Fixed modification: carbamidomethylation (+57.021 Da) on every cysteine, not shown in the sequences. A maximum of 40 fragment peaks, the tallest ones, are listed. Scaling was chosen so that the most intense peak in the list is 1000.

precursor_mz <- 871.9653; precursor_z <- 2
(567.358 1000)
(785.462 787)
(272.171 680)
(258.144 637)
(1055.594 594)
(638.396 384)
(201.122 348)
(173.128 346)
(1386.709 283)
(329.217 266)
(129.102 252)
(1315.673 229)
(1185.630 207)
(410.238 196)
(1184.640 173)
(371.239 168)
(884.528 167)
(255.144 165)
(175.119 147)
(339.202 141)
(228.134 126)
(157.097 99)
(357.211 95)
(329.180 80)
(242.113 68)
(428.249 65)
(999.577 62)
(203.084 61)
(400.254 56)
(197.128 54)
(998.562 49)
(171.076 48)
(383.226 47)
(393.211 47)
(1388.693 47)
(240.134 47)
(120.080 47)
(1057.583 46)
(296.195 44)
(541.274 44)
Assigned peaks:
| m/z | ion |
|---|---|
| 120.080 | F immonium |
| 129.102 | int(GV-CO) |
| 157.097 | int(GV) |
| 173.128 | a2 |
| 175.119 | y1 |
| 197.128 | int(PV) |
| 201.122 | b2 |
| 203.084 | int(AM) |
| 228.134 | int(GVA) |
| 240.134 | b3-H2O |
| 255.144 | y2-NH3 |
| 258.144 | b3 |
| 272.171 | y2 |
| 296.195 | int(PVV) |
| 329.217 | a4 |
| 339.202 | b4-H2O |
| 357.211 | b4 |
| 371.239 | y3 |
| 400.254 | a5 |
| 410.238 | b5-H2O |
| 428.249 | b5 |
| 541.274 | b6-H2O |
| 567.358 | y5 |
| 638.396 | y6 |
| 785.462 | y7 |
| 884.528 | y8 |
| 1055.594 | y10 |
| 1184.640 | y11 |
| 1315.673 | y12 |
| 1386.709 | y13 |
Proposed sequence: SLGVAMEGNVFAPVVPR
Confidence: 0.99
Error: -1.4 ppm | Share of listed intensity explained: 92% | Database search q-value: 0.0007 | Observed mass: 1741.916 Da | Order not shown by the fragments: S1-L2, G8-N9, P13-V14

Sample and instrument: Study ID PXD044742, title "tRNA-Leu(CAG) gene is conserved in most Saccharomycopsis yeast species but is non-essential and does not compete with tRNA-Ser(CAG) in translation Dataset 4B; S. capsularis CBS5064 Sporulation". Sampled organism(s): Saccharomycopsis capsularis. Experimental condition: strain: CBS 5064; material: cells; treatment: sporulation conditions; medium: YM agar; time: 24 days at 25 °C. Digestion enzyme: trypsin. The experiment used Q Exactive as its mass spectrometer. The peak lists were processed by MaxQuant, which moves fragments of known charge to their 1+ m/z.